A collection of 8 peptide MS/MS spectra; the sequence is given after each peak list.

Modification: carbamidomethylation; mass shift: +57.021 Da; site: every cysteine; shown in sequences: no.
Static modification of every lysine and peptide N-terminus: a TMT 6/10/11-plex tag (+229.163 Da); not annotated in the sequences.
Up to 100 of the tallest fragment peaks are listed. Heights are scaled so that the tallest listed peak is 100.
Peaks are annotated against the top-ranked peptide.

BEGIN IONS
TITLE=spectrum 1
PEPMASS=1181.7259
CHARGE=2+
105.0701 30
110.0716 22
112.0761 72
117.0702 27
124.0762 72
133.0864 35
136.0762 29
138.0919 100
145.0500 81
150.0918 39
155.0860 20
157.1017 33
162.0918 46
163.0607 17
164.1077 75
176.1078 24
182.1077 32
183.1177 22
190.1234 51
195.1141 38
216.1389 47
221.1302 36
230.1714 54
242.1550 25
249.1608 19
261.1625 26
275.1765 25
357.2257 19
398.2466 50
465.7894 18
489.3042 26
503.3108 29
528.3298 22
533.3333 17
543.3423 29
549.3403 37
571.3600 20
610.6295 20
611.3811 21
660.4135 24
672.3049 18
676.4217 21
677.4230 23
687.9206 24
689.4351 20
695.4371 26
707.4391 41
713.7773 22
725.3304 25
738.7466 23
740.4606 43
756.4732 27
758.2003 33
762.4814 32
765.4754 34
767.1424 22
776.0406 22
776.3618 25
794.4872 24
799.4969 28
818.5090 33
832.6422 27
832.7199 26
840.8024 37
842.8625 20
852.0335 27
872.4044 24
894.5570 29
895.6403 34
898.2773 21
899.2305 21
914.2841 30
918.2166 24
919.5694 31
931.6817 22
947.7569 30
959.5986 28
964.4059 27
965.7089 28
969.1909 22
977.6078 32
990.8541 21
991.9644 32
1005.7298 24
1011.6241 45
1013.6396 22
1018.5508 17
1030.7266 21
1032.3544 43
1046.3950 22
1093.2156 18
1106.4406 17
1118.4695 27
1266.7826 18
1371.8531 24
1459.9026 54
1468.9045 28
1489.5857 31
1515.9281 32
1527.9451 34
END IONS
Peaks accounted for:
230.1714	cleaved tag
1459.9026	y8
549.3403	b2
136.0762	imm(Y)
1371.8531	b9
677.4230	b9-H2O++
Sequence: YRQLLQVIQEKEK, probability 0.90

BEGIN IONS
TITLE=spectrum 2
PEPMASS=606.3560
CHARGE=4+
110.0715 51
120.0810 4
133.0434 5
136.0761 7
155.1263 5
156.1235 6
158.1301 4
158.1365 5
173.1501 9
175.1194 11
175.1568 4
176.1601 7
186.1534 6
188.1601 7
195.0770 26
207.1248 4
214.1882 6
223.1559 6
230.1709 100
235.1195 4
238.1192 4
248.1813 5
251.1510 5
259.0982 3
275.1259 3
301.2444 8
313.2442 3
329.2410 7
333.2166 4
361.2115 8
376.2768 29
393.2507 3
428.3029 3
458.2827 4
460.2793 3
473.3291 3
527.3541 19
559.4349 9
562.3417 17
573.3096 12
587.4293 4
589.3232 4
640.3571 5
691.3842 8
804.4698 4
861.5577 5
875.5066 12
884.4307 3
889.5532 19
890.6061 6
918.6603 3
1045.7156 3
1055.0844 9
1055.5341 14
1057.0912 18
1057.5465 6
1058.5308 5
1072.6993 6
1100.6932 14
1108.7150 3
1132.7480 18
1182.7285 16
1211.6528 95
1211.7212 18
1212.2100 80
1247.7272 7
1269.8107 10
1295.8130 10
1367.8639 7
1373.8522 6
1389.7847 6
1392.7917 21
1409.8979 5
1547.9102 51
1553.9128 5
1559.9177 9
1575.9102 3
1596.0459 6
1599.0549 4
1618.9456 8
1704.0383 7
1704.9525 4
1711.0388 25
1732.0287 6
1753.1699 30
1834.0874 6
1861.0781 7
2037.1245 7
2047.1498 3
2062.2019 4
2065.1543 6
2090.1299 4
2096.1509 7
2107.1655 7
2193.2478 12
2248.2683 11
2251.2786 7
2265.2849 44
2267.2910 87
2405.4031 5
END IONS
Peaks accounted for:
230.1709	cleaved tag
1547.9102	b7
376.2768	y1
562.3417	y3
875.5066	y6
691.3842	y4
1618.9456	b8
361.2115	b1
1704.0383	a9
1861.0781	b10
1732.0287	b9
1834.0874	y10
804.4698	y5
333.2166	a1
589.3232	b3
2062.2019	y12
2047.1498	b12
460.2793	b2
Sequence: MVEKEKDALEGEK, probability 0.90

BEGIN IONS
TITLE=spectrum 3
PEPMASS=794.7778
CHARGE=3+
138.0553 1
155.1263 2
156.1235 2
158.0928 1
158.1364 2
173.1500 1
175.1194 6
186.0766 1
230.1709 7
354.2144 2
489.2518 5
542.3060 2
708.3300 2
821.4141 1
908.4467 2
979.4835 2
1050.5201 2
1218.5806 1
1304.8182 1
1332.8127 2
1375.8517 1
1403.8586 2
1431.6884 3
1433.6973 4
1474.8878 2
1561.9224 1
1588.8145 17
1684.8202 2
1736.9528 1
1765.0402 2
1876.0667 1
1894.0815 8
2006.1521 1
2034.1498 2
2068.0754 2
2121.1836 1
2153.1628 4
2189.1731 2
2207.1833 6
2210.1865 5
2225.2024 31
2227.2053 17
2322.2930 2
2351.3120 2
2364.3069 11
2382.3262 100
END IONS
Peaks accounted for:
2382.3262	prec
1894.0815	y14
230.1709	cleaved tag
175.1194	y1
489.2518	b3
1765.0402	y13
1050.5201	y11
1474.8878	b8
2034.1498	b14
979.4835	y10
708.3300	y7
1332.8127	b6
908.4467	y9
1403.8586	b7
2006.1521	a14
2121.1836	b15
1304.8182	a6
1876.0667	y14-H2O
1375.8517	a7
1561.9224	b9
158.0928	y1-NH3
821.4141	y8
Sequence: GSDEKKAASLGSSQSSR, probability 0.90

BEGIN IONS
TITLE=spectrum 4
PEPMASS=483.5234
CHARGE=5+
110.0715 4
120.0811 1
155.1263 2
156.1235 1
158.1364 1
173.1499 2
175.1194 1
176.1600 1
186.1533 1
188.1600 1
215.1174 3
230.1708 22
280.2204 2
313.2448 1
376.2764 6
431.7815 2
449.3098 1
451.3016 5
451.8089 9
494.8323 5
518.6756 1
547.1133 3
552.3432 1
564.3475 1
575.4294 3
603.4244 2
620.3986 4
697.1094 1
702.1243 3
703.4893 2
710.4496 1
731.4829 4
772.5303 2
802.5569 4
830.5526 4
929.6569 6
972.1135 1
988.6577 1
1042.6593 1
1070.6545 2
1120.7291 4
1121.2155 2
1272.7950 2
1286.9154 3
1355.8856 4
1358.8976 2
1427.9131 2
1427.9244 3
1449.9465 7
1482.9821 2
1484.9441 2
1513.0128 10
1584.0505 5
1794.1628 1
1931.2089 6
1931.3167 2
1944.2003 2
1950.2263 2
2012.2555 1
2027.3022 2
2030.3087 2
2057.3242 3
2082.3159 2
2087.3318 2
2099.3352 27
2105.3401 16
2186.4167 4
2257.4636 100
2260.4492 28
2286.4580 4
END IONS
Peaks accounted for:
230.1708	cleaved tag
929.6569	y4
376.2764	y1
1584.0505	y8-NH3
1286.9154	y5
1484.9441	b7
564.3475	b6++
Sequence: EKPTNVKKVPK, probability 0.90

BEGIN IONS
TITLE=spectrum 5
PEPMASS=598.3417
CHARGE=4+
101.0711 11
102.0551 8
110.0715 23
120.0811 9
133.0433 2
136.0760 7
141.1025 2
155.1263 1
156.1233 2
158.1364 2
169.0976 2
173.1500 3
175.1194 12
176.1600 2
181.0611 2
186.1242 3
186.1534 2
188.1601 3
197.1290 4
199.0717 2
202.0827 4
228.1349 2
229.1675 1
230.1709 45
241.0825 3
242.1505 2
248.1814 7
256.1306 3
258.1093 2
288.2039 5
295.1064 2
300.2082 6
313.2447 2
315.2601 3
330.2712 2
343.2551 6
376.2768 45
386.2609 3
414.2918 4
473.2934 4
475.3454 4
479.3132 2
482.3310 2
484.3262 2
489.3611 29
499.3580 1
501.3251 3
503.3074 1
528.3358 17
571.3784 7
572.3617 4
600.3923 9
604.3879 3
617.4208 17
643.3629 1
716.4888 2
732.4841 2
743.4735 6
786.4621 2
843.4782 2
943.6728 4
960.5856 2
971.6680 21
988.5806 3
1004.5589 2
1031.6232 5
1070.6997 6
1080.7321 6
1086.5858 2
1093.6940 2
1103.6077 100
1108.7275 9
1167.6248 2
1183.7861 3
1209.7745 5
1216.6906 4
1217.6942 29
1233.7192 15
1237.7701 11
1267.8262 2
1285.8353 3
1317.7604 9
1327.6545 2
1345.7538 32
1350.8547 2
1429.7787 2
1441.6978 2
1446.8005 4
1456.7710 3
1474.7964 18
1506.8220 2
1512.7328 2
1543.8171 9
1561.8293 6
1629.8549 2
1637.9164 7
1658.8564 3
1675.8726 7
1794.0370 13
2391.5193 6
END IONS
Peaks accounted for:
1103.6077	b7
376.2768	y1
230.1709	cleaved tag
489.3611	y2
617.4208	y3
101.0711	imm(Q)
600.3923	y3-NH3
102.0551	imm(E)
136.0760	imm(Y)
343.2551	b1
1216.6906	b8
315.2601	a1
1456.7710	b10-NH3
988.5806	b6
1086.5858	b7-NH3
716.4888	y4
482.3310	b2-NH3
960.5856	a6
499.3580	b2
Sequence: LRPQTYDLQESNVQLK, probability 0.99

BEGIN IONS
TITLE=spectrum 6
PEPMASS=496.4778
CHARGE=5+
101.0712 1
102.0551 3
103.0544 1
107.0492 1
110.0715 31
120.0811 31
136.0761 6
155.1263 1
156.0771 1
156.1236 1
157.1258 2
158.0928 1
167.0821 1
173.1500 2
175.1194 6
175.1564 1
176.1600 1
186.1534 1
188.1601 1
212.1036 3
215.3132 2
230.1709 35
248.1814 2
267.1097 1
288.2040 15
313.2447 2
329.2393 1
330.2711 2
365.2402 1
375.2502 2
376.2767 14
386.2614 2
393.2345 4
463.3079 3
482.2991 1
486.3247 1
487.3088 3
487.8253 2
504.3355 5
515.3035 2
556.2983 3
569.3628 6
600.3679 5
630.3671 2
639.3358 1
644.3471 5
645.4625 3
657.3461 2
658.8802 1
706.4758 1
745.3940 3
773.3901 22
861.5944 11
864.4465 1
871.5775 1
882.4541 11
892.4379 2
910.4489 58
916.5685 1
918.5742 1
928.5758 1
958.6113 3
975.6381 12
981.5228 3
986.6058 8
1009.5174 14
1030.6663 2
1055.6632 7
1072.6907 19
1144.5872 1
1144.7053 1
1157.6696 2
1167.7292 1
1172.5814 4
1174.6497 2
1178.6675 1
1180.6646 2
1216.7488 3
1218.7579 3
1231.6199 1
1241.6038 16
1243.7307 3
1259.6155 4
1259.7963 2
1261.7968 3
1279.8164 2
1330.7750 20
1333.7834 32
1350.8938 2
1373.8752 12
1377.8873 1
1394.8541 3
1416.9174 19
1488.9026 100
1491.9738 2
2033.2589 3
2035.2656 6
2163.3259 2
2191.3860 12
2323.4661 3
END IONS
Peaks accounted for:
910.4489	b6
230.1709	cleaved tag
120.0811	imm(F)
110.0715	imm(H)
773.3901	b5
1072.6907	y5
1241.6038	b9-H2O
376.2767	y1
1009.5174	b7
975.6381	y4
861.5944	y3
882.4541	a6
1055.6632	y5-NH3
569.3628	PNK internal
136.0761	imm(Y)
504.3355	y2
644.3471	b4
600.3679	NKQ internal
1259.6155	b9
1172.5814	b8
745.3940	a5
958.6113	y4-NH3
212.1036	PN internal
102.0551	imm(E)
981.5228	a7
487.3088	a3
386.2614	b2
515.3035	b3
892.4379	b6-H2O
1144.5872	a8
101.0712	imm(Q)
486.3247	y2-H2O
329.2393	b1
267.1097	EH internal
1231.6199	a9
Sequence: VGEEEHVYSFPNKQK, probability 0.99

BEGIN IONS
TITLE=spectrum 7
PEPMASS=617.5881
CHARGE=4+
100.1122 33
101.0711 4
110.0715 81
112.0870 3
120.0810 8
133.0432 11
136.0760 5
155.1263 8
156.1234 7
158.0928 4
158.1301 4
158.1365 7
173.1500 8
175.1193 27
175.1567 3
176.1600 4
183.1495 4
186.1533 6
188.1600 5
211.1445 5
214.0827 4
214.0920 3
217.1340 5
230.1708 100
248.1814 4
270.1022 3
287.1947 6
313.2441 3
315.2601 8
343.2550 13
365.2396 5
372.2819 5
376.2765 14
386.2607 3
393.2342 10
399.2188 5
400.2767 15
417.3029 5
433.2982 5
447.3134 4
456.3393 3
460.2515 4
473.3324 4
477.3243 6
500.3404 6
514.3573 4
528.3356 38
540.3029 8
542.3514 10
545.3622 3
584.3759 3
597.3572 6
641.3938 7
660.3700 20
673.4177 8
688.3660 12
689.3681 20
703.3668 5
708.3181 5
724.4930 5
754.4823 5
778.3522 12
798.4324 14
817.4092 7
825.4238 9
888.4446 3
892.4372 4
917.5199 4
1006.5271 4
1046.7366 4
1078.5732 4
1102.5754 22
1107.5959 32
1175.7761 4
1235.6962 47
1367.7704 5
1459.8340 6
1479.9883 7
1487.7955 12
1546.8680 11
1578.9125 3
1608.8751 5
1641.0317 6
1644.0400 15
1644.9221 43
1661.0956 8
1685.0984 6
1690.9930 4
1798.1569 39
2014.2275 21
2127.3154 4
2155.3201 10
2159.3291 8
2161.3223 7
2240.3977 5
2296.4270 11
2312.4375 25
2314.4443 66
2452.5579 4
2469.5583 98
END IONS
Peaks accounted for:
230.1708	cleaved tag
110.0715	imm(H)
528.3356	b3
175.1193	y1
660.3700	a4
400.2767	b2
688.3660	b4
778.3522	y7
133.0432	imm(C(cam))
825.4238	b5
287.1947	b1
500.3404	a3
372.2819	a2
460.2515	y4
158.0928	y1-NH3
101.0711	imm(Q)
112.0870	imm(R-NH3)
Sequence: GLQCHPSKPLLASCGLDR, probability 0.90

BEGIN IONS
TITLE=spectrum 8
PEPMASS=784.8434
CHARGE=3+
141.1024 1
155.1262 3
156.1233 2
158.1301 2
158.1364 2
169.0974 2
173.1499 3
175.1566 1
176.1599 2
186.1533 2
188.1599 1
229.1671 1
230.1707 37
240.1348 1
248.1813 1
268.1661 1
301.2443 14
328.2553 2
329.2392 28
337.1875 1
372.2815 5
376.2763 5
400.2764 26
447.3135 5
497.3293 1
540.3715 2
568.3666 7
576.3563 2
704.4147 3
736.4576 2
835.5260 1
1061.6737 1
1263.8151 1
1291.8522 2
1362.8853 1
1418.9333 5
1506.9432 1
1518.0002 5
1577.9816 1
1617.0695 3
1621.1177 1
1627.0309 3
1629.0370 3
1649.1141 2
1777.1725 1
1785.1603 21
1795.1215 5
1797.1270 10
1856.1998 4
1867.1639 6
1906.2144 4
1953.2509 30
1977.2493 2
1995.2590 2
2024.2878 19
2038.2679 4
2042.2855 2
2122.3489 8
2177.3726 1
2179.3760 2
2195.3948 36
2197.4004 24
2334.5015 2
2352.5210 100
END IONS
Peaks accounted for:
2352.5210	prec
230.1707	cleaved tag
1953.2509	y12
329.2392	b1
400.2764	b2
1785.1603	y10
2024.2878	y13
301.2443	a1
568.3666	b4
447.3135	y2
1418.9333	y6
1518.0002	y7
376.2763	y1
372.2815	a2
1856.1998	y11
1906.2144	b12
704.4147	y4
1617.0695	y8
169.0974	AP internal
1291.8522	b9
736.4576	b6
576.3563	y3
1649.1141	b10
1977.2493	b13
540.3715	a4
835.5260	b7
497.3293	b3
141.1024	AP-CO internal
1777.1725	b11
337.1875	APAP internal
1621.1177	a10
268.1661	PAV internal
1061.6737	y5
240.1348	APA internal
Sequence: VAPAPAVVKKQEAK, probability 0.99

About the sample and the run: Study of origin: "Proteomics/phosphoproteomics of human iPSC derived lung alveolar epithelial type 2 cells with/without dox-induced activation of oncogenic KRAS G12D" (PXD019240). Sampled organism(s): Homo sapiens. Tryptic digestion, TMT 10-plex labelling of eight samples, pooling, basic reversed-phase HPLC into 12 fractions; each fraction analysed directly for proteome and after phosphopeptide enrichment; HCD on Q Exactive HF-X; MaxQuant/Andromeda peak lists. The digesting enzyme was trypsin. Note that the instrument was Q Exactive HF-X. Multiply charged fragments may be listed at their singly charged m/z, since the data were charge-deconvoluted.